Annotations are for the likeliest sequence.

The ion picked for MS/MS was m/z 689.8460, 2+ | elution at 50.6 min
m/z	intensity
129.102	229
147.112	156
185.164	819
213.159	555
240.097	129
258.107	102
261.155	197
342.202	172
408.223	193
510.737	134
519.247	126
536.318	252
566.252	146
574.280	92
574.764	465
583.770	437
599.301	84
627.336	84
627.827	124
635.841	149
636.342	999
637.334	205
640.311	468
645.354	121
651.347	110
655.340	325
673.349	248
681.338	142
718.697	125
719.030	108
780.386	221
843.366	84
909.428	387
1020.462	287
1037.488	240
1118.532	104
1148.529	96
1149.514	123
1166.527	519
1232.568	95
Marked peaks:
- a2, 185.16
- b2, 213.16
- y9, 1166.53
- y10++, 640.31
- y9-H2O++, 574.76
- y9++, 583.77
- y7, 909.43
- y8-NH3, 1020.46
- y4, 536.32
- y8, 1037.49
- y1-H2O, 129.10
- y6, 780.39
- y2, 261.16
- y3, 408.22
- b3, 342.20
- y1, 147.11
- precursor-NH3++, 681.34
- y8-NH3++, 510.74
- int(EQ-H2O), 240.10
- y8++, 519.25
- y5, 651.35
- b9, 1118.53
- int(EQ), 258.11
- y9-H2O, 1148.53
- b10, 1232.57
- b7, 843.37
- b5, 599.30
Top hit: VLEQEEDKFNK
Est. probability: 0.99
Molecular formula: C60H95N15O22; Monoisotopic mass: 1377.6776 Da; Precursor mass error: -0.1 ppm; Explained intensity: 70%; Cleavages seen: 10 of 10; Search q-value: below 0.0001; From protein: Alanine--tRNA ligase (alaS, C0D0N9); Residues: 359-369; Organism: [Clostridium] asparagiforme

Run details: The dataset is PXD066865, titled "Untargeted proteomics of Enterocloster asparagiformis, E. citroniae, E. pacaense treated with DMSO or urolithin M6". Experimental condition: material: cell lysate; treatment: vehicle (DMSO); time: 4 h. Peptides were produced with trypsin as the protease. Source instrument: Orbitrap Fusion.